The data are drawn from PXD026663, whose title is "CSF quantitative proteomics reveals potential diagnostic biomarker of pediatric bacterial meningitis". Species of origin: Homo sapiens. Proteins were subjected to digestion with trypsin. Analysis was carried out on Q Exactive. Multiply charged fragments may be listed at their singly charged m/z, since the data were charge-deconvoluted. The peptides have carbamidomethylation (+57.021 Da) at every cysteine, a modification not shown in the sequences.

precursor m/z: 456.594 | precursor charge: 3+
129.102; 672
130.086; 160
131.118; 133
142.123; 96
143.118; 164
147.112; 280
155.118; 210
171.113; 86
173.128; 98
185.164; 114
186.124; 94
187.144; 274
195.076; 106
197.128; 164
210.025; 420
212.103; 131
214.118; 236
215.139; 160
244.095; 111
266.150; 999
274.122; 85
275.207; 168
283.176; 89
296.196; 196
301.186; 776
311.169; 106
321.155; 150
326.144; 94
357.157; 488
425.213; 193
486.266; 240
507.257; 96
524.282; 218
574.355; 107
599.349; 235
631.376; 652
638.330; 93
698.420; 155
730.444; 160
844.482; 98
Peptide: NPGGVVNVGADIKK
Reliability: 99%
Formula: C59H102N18O19; Explained intensity: 39%; Cleavages seen: 9 of 13; From protein: Receptor-type tyrosine-protein phosphatase-like N (PTPRN, Q16849); Residues: 374-387; Observed mass: 1366.760 Da; Order not fixed by the main ion series: N1-P2, A10-I12
Peak assignments:
y1-H2O: 129.102
y6: 631.376
y1: 147.112
GGV internal: 214.118
b6: 524.282
b5: 425.213
y2: 275.207
y7: 730.444
y1-NH3: 130.086
b2: 212.103
y5: 574.355
PGGV internal: 311.169
b2-NH3: 195.076
y8: 844.482
b6-NH3: 507.257
b4: 326.144
b7: 638.330